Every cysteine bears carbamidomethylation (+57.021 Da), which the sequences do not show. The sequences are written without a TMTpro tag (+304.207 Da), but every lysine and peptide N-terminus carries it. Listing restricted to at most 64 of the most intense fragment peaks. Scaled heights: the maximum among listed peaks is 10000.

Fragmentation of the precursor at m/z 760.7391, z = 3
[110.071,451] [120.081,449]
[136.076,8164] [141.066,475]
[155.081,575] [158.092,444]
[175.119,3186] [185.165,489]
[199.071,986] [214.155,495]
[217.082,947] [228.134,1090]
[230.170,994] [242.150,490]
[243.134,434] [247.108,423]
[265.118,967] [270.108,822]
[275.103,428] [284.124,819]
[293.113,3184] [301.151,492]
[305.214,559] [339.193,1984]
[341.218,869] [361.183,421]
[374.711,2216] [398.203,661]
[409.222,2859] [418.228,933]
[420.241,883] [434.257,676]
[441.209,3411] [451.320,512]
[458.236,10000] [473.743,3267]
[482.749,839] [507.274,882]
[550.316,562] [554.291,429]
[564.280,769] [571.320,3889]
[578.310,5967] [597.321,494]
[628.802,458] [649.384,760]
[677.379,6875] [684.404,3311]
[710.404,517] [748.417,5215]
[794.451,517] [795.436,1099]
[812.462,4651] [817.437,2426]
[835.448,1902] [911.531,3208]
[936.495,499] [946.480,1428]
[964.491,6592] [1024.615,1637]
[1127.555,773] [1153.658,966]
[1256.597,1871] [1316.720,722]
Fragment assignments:
- 136.076: Y immonium
- 155.081: internal PG
- 158.092: y1-NH3
- 175.119: y1
- 199.071: internal SE-H2O
- 214.155: internal QL-CO
- 217.082: internal SE
- 228.134: internal VQ
- 242.150: internal QL
- 243.134: internal EL
- 265.118: internal EY-CO
- 275.103: internal EY-H2O
- 284.124: internal PGE
- 293.113: internal EY
- 305.214: intact tag
- 341.218: internal LVQ
- 361.183: y3
- 420.241: b1
- 441.209: y4-NH3
- 458.236: y4
- 507.274: b2
- 550.316: a3
- 554.291: y5-NH3
- 571.320: y5
- 578.310: b3
- 649.384: a4
- 677.379: b4
- 684.404: y6
- 748.417: b5
- 794.451: y7-H2O
- 795.436: y7-NH3
- 812.462: y7
- 817.437: b6-H2O
- 835.448: b6
- 911.531: y8
- 936.495: a7
- 946.480: b7-H2O
- 964.491: b7
- 1024.615: y9
- 1127.555: b8
- 1153.658: y10
- 1256.597: b9
- 1316.720: y11
Ranked matches:
- DSAVASEYELVQLLPGER	near certain, 99%
Modified residues: only the fixed ones
Molecular formula: C94[13C]7H163N23[15N]2O34
Monoisotopic mass: 2279.1970 Da
Mass error: -0.7 ppm
Share of listed intensity explained: 82%
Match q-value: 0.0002
Residues the ladder does not order: G16-E17

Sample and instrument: The sample comes from Homo sapiens. Proteins were subjected to digestion with trypsin. Recorded with HCD fragmentation (instrument: Orbitrap Exploris 480).